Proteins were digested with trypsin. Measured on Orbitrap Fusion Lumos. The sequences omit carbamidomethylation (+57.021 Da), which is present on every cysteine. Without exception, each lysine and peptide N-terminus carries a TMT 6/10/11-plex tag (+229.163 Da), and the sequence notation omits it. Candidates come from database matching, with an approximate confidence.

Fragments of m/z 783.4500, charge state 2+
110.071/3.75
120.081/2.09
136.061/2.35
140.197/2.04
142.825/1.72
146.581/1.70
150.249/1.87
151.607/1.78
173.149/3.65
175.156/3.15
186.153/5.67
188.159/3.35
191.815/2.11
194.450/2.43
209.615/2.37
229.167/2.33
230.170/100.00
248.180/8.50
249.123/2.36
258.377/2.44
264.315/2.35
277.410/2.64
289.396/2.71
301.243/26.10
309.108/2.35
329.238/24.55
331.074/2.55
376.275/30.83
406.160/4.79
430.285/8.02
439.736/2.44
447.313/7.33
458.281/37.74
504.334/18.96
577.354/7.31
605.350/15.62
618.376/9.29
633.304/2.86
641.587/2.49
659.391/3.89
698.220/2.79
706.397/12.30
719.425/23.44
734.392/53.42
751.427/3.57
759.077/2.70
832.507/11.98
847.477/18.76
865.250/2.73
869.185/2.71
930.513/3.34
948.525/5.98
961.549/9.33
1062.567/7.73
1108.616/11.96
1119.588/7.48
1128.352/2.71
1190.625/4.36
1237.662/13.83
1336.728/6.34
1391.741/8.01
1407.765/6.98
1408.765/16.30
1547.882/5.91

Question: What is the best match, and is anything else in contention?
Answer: VEFEITNGAK (high)

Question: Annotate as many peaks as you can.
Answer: Imm-F = 120.08 | tag ion = 230.17 | a1 = 301.24 | b1 = 329.24 | y1 = 376.28 | EFE internal = 406.16 | a2 = 430.29 | y2 = 447.31 | b2 = 458.28 | y3 = 504.33 | a3 = 577.35 | b3 = 605.35 | y4 = 618.38 | a4 = 706.40 | y5 = 719.43 | b4 = 734.39 | y6 = 832.51 | b5 = 847.48 | b6-H2O = 930.51 | b6 = 948.53 | y7 = 961.55 | b7 = 1062.57 | y8 = 1108.62 | b8 = 1119.59 | b9 = 1190.63 | y9 = 1237.66